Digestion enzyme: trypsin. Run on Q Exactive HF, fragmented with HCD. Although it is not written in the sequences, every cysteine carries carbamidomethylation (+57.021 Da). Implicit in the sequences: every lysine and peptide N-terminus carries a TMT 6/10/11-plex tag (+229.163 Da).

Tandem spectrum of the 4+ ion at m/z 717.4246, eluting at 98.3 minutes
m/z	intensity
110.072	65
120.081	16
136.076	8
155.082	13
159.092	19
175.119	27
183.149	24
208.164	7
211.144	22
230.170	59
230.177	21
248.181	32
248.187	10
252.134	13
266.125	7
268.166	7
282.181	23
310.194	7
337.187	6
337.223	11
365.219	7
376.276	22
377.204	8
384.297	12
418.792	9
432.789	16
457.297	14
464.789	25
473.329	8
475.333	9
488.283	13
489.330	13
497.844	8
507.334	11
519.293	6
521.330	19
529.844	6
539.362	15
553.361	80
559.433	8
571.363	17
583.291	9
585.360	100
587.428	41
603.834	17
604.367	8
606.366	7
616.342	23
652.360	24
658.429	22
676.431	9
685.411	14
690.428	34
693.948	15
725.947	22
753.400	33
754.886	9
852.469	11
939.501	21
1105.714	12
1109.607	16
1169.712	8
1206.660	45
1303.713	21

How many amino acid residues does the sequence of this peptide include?
22 amino acid residues.

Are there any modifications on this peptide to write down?
Yes. Present: oxidation on M4.

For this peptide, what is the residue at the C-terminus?
Arginine, i.e. R.

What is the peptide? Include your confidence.
KPPM(+15.99)LQPLALPPGLSVHQALER (0.99)

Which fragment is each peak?
585.360 [b6^2+] | 110.072 [imm H] | 230.170 [whole tag] | 1206.660 [y11] | 587.428 [b1] | 690.428 [b8^2+] | 753.400 [y6] | 175.119 [y1] | 464.789 [b4^2+] | 183.149 [int PL-CO] | 652.360 [y12^2+] | 282.181 [int PLA] | 616.342 [y5] | 725.947 [b9^2+] | 211.144 [int PL] | 1303.713 [y12] | 939.501 [y8] | 521.330 [b5^2+] | 603.834 [y11^2+] | 1109.607 [y10] | 252.134 [int PPG] | 488.283 [y4] | 155.082 [int PG] | 1105.714 [b6-CH4SO] | 852.469 [y7] | 583.291 [int PPM(+15.99)LQ] | 377.204 [y6^2+] | 1169.712 [b6] | 559.433 [a1] | 266.125 [int HQ] | 268.166 [int PGL] | 365.219 [int LPPG]

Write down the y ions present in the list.
y1, y4, y5, y6, y7, y8, y10, y11 and y12.

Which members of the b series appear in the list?
b1, b4, b5, b6, b8 and b9.

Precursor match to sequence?
The m/z should be 717.4240 in theory, so the error is +0.9 ppm.